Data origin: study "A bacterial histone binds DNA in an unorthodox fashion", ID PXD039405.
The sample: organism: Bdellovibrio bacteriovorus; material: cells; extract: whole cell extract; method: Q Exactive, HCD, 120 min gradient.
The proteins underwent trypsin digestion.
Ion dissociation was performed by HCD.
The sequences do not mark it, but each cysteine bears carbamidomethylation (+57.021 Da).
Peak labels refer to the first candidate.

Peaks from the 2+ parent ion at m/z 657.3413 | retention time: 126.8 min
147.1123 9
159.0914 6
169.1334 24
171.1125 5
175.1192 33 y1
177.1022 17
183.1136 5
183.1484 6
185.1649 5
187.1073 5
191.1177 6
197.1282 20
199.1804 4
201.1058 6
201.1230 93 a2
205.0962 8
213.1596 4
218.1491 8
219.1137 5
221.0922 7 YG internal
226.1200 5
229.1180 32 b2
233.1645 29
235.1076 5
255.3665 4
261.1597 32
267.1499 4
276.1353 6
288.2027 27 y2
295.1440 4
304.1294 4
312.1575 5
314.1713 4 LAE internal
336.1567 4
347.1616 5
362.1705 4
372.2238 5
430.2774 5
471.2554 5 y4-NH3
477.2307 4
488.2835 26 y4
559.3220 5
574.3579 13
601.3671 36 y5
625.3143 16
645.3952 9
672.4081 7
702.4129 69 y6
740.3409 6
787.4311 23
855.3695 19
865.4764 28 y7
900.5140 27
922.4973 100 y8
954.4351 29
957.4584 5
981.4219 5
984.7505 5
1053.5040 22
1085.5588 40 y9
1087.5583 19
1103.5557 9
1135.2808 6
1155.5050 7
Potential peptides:
* DLYGYTLAELR (prob. 0.99)
Mods: none; Molecular formula: C60H92N14O19; Theoretical neutral mass: 1312.6663 Da; Error: +1.3 ppm; Explained intensity: 50%; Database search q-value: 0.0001; Protein: histidine kinase (B9G79_10630, A0A1Z3N946); Taxon: Bdellovibrio bacteriovorus; Measured neutral mass: 1312.668 Da; Residues whose order the peaks leave open: D1-L2, A8-E9